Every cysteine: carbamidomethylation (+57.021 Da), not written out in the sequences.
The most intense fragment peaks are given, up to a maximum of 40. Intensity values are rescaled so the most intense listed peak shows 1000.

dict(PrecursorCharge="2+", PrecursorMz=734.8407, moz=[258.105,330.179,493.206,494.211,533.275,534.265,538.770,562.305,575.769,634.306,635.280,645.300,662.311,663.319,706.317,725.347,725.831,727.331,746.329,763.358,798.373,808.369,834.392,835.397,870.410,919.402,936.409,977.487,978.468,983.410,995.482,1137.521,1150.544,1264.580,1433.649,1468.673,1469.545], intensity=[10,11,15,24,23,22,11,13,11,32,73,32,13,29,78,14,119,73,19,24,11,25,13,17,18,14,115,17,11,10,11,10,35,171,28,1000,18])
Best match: GFNK[hydroxyisobutyryl]ETAAACGEK 90%
Elemental formula: C61H97N17O23S; Intensity explained: 79%; Backbone bonds with an ion: 7 of 12; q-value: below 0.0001; Source protein: Translin (Tsn, Q62348); Location: 216-228; Protein's organism: Mus musculus; Precursor neutral mass: 1467.667 Da; Stretches of unproven order: G1-F2, C10-K13
Fragment assignments: 1468.67 [precursor], 1264.58 [y_11], 725.83 [precursor-H2O++], 936.41 [y_9], 706.32 [y_7], 635.28 [y_6], 1150.54 [y_10], 763.36 [b_6], 533.28 [b_4], 746.33 [b_6-NH3], 493.21 [y_4], 834.39 [b_7], 662.31 [b_5], 575.77 [y_10++]

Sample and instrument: Sample: Mus musculus. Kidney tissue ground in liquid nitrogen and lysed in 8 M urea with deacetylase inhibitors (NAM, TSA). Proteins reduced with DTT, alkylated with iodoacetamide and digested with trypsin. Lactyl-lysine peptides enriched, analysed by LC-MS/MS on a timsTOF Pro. Digestion was done with trypsin. MS/MS acquired on timsTOF Pro. Processing: isotope clusters collapsed and converted to charge 1; other peaks left as measured.